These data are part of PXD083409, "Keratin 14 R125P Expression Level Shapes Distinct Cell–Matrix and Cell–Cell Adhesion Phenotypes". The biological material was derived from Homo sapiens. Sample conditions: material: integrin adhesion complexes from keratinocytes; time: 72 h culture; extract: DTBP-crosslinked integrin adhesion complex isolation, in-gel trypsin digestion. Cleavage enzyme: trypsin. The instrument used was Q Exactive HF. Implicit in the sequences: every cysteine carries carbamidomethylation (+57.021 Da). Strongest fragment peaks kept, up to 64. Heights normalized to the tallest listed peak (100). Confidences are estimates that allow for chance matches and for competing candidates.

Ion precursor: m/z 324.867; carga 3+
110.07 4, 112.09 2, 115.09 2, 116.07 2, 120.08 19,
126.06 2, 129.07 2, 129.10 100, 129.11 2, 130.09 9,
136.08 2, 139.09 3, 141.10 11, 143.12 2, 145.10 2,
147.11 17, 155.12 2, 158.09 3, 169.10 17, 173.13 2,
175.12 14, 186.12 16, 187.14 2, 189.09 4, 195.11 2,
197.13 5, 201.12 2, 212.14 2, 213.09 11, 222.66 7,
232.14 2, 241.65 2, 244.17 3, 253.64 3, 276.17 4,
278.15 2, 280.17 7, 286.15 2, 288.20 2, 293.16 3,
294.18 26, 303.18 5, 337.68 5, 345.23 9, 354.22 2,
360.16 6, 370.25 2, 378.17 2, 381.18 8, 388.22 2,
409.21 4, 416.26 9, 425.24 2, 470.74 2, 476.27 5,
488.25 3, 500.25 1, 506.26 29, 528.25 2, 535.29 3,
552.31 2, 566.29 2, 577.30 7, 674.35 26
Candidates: {"KKNDNLLK": 0.60, "ISKEVLAGR": 0.20}
Interpreted peaks, assuming the first:
110.07 4 none, 112.09 2 none, 115.09 2 none, 116.07 2 none, 120.08 19 none,
126.06 2 none, 129.07 2 none, 129.10 100 b2(2+), 129.11 2 none, 130.09 9 y1-17,
136.08 2 none, 139.09 3 none, 141.10 11 none, 143.12 2 none, 145.10 2 none,
147.11 17 y1, 155.12 2 none, 158.09 3 none, 169.10 17 none, 173.13 2 none,
175.12 14 none, 186.12 16 b3(2+), 187.14 2 y3(2+), 189.09 4 none, 195.11 2 none,
197.13 5 none, 201.12 2 none, 212.14 2 none, 213.09 11 none, 222.66 7 none,
232.14 2 none, 241.65 2 none, 244.17 3 y4(2+), 253.64 3 none, 276.17 4 none,
278.15 2 none, 280.17 7 none, 286.15 2 none, 288.20 2 none, 293.16 3 none,
294.18 26 none, 303.18 5 none, 337.68 5 none, 345.23 9 none, 354.22 2 b3-17,
360.16 6 none, 370.25 2 none, 378.17 2 none, 381.18 8 none, 388.22 2 none,
409.21 4 none, 416.26 9 none, 425.24 2 none, 470.74 2 none, 476.27 5 none,
488.25 3 none, 500.25 1 none, 506.26 29 none, 528.25 2 none, 535.29 3 none,
552.31 2 none, 566.29 2 none, 577.30 7 none, 674.35 26 none